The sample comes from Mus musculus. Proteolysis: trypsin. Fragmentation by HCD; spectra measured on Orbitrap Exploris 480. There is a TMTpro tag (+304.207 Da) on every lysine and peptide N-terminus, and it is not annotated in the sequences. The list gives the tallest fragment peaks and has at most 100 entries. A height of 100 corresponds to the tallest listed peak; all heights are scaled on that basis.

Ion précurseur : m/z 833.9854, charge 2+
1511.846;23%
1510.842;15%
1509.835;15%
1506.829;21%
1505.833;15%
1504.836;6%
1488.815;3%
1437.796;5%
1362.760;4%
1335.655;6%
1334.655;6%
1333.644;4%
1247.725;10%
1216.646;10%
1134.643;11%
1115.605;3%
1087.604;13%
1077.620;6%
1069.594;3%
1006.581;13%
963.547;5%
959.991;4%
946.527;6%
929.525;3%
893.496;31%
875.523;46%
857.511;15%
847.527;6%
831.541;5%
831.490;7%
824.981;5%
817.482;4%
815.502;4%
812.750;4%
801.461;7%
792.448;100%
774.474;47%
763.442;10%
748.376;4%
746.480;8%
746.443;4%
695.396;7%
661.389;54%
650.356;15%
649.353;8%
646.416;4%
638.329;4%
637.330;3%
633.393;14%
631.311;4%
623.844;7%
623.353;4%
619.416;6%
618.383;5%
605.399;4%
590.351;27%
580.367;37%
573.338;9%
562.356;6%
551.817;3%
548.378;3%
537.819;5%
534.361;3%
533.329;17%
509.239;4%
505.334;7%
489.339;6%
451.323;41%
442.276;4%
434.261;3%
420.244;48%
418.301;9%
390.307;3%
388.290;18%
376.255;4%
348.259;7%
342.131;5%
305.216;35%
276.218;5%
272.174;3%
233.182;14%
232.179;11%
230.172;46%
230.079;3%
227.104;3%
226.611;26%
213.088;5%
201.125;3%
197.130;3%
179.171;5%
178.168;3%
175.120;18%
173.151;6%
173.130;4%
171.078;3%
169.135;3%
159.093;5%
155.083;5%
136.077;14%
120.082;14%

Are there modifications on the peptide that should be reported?
No modification to report.

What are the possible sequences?
DLGALTPDEK
Match confidence: 0.99
Could also be: n/a

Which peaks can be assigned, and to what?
{"int(PD)": 213.088, "intact tag": 305.216, "int(PDE)": 342.131, "b1": 420.244, "y1": 451.323, "a2": 505.334, "b2": 533.329, "a3": 562.356, "y2": 580.367, "b3": 590.351, "a4": 633.393, "b4": 661.389, "y3": 695.396, "a5": 746.480, "b5": 774.474, "y4": 792.448, "prec-H2O²⁺": 824.981, "a6": 847.527, "b6-H2O": 857.511, "b6": 875.523, "y5": 893.496, "y6": 1006.581, "b8-H2O": 1069.594, "y7": 1077.620, "b8": 1087.604, "y8": 1134.643, "b9": 1216.646, "y9": 1247.725}

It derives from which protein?
Putative ATP-dependent RNA helicase DHX57 (Dhx57, Q6P5D3), residues 1044 to 1053.

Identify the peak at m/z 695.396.
The signal at m/z 695.396 corresponds to y3, namely the last 3 residues (DEK), charge 1+.

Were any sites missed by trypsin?
No.

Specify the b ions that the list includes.
b1, b2, b3, b4, b5, b6, b8 and b9.